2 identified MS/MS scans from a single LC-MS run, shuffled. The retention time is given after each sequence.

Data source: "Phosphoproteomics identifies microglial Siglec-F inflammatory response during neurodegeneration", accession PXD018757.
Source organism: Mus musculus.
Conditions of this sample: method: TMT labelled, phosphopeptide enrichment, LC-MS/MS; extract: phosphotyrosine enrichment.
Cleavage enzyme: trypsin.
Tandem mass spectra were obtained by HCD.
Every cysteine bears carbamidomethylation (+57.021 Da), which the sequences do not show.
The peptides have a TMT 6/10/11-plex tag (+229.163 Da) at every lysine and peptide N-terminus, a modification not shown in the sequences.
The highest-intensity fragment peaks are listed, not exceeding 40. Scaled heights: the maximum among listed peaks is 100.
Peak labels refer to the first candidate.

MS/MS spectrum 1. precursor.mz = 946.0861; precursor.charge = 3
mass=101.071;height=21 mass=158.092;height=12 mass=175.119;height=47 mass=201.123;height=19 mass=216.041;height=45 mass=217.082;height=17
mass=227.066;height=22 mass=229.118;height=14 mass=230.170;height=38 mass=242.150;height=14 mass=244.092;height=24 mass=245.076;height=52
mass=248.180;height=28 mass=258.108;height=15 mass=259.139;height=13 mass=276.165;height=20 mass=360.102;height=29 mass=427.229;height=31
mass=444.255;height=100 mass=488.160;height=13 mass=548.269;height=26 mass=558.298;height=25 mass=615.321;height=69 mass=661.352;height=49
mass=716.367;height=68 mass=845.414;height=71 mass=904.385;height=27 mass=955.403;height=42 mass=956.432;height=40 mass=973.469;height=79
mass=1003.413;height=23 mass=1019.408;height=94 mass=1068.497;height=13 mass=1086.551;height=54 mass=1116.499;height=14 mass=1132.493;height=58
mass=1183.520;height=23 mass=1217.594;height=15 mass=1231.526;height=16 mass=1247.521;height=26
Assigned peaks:
- imm Q, 101.071
- y1-17, 158.092
- y1, 175.119
- internal-DI-28, 201.123
- imm Y(ph), 216.041
- internal-DE-28, 217.082
- internal-DE-18, 227.066
- internal-DI, 229.118
- cleaved tag, 230.170
- internal-LQ, 242.150
- internal-DQ, 244.092
- internal-DE, 245.076
- internal-QE, 258.108
- y2-17, 259.139
- y2, 276.165
- internal-DED, 360.102
- y4-17, 427.229
- y4, 444.255
- internal-DEDQ, 488.160
- b3, 548.269
- y5, 558.298
- y6, 615.321
- b4, 661.352
- y7, 716.367
- y8, 845.414
- b5, 904.385
- y9, 973.469
- b6, 1019.408
- b7-64, 1068.497
- y10, 1086.551
- b7, 1132.493
- b8-64, 1183.520
- y11, 1217.594
- b8, 1247.521
Leading candidate: M(+15.99)GNLY(+79.97)DIDEDQMLQETGNPATR, probability 99%
Recorded at 142.6 min

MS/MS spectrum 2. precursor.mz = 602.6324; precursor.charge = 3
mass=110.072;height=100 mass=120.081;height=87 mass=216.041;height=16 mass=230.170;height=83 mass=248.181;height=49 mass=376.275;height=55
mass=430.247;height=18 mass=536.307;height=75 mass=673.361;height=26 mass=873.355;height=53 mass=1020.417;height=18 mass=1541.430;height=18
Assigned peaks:
- imm H, 110.072
- imm F, 120.081
- imm Y(ph), 216.041
- cleaved tag, 230.170
- y1, 376.275
- b2, 430.247
- y2, 536.307
- y3, 673.361
- b5, 873.355
- b6, 1020.417
Leading candidate: AEY(+79.97)AEFLHCK, probability 99%
Recorded at 122.0 min